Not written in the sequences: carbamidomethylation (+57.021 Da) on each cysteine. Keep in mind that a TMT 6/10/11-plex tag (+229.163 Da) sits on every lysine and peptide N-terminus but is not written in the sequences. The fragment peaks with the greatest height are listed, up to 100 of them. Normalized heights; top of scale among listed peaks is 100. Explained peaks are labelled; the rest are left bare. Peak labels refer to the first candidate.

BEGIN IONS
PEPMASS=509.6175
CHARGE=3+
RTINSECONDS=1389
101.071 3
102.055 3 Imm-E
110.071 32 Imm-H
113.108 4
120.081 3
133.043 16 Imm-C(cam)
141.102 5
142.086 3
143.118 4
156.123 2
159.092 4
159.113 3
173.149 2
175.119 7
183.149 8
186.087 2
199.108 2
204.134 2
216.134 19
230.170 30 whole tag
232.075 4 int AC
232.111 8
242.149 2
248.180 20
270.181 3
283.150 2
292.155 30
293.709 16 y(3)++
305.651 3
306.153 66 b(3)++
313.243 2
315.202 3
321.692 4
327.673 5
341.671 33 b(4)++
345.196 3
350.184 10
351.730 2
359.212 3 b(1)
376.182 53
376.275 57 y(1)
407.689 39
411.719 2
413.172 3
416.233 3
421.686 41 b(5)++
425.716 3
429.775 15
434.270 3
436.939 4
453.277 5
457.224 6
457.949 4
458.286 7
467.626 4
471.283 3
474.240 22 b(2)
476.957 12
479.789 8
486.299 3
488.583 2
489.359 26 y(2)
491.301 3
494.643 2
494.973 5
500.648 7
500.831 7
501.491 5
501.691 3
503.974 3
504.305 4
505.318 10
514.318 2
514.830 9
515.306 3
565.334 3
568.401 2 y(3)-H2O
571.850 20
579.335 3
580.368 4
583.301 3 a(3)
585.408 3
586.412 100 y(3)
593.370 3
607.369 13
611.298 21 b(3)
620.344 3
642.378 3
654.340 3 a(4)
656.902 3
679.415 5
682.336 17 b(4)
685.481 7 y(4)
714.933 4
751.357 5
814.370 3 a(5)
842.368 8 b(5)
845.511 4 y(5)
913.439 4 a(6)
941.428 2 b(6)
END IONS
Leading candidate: EDHACVPLK, confident, 99%
Mods: only the fixed ones | Elemental formula: C61[13C]8H113N15[15N]2O19S | Calculated mass: 1525.8328 Da | Error: -1.4 ppm | Backbone bonds with an ion: 8 of 8 | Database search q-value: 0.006 | Protein: Elongation factor 2 (EF2, I0CF14) | Precursor neutral mass: 1525.831 Da | Termini: one end was not made by the enzyme | Residues the ladder does not order: none

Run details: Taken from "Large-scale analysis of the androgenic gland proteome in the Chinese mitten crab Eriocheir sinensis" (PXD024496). Derived from Eriocheir sinensis. Sample conditions: material: androgenic gland. Enzyme: trypsin. Instrument = Q Exactive HF; fragmentation = HCD.